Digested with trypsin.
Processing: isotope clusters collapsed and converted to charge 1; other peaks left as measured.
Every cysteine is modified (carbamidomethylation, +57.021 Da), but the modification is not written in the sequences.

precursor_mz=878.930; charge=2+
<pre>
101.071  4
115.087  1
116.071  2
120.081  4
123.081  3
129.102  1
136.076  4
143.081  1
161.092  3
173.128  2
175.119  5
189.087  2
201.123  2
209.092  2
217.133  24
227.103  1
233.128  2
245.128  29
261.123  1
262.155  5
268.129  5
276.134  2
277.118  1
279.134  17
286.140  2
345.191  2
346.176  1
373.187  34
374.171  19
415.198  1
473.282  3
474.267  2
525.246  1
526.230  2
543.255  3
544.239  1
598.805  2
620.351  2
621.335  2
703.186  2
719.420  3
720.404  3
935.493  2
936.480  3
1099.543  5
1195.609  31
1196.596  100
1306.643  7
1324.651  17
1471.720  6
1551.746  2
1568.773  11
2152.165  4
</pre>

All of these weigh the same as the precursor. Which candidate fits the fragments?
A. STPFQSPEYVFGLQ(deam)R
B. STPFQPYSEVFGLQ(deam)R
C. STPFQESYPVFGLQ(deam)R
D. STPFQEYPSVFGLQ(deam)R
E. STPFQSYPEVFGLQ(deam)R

B
Count of matched b and y ions: 11 for A, 13 for B, 11 for C, 11 for D and 11 for E.

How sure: 90%
Fragment assignments: 175.119 (y1 +R) | 474.267 (y4 +GLQ(deam)) | 621.335 (y5 +F) | 720.404 (y6 +V) | 936.480 (y8 +SE) | 1099.543 (y9 +Y) | 1196.596 (y10 +P) | 598.805 (y10²⁺) | 1324.651 (y11 +Q) | 1471.720 (y12 +F) | 1568.773 (y13 +P) | 189.087 (b2 +ST) | 286.140 (b3 +P) | 1306.643 (y11-H2O) | 1551.746 (y13-NH3) | 268.129 (b3-H2O) | 415.198 (b4-H2O) | 543.255 (b5-H2O) | 544.239 (b5-NH3) | 161.092 (a2) | 217.133 (internal-PF-CO) | 233.128 (internal-PY-CO) | 245.128 (internal-PF) | 261.123 (internal-PY) | 276.134 (internal-FQ) | 346.176 (internal-TPF) | 373.187 (internal-PFQ) | 101.071 (immonium Q) | 120.081 (immonium F) | 136.076 (immonium Y)